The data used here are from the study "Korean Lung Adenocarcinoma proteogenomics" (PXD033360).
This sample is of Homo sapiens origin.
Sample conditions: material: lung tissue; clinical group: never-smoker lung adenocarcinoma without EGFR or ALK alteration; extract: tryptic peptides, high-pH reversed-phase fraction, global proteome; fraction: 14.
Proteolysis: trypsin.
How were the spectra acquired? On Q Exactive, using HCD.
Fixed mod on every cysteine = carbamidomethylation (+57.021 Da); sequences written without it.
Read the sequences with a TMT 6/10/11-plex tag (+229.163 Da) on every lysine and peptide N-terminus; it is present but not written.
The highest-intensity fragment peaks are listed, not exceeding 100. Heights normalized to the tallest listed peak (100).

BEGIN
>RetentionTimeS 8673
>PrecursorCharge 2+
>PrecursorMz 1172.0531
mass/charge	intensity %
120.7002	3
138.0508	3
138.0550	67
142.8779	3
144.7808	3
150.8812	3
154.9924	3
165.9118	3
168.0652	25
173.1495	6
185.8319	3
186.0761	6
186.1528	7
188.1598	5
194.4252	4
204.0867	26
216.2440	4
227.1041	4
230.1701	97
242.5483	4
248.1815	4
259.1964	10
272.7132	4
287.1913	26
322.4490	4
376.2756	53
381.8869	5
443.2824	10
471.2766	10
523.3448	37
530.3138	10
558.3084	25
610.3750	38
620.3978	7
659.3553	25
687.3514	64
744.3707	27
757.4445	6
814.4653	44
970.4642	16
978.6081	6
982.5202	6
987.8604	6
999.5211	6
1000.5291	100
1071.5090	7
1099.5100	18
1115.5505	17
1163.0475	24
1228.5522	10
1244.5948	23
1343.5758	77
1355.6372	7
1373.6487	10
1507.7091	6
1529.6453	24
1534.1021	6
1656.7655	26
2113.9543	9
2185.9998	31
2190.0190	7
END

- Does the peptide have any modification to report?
  Modifications to report: none.

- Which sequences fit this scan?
  GPSSEGPEEEDGEGFSFK, probability 99%

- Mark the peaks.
  * 227.1041 = internal PE
* 230.1701 = whole tag
* 259.1964 = a1
* 287.1913 = b1
* 376.2756 = y1
* 443.2824 = a3
* 471.2766 = b3
* 523.3448 = y2
* 530.3138 = a4
* 558.3084 = b4
* 610.3750 = y3
* 659.3553 = a5
* 687.3514 = b5
* 744.3707 = b6
* 757.4445 = y4
* 814.4653 = y5
* 970.4642 = b8
* 982.5202 = y7-H2O
* 1000.5291 = y7
* 1071.5090 = a9
* 1099.5100 = b9
* 1115.5505 = y8
* 1163.0475 = p-H2O++
* 1228.5522 = b10
* 1244.5948 = y9
* 1343.5758 = b11
* 1355.6372 = y10-H2O
* 1373.6487 = y10
* 1529.6453 = b13
* 1656.7655 = y13

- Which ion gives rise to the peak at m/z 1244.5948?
  m/z: 1244.5948 | Ion: y9 | Description: the last 9 residues (EDGEGFSFK), charge 1+

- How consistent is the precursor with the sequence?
  The error is -1.7 ppm relative to the theoretical m/z of 1172.0551.

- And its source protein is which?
  Matrix-remodeling-associated protein 7 (MXRA7, P84157), residues 125 to 142.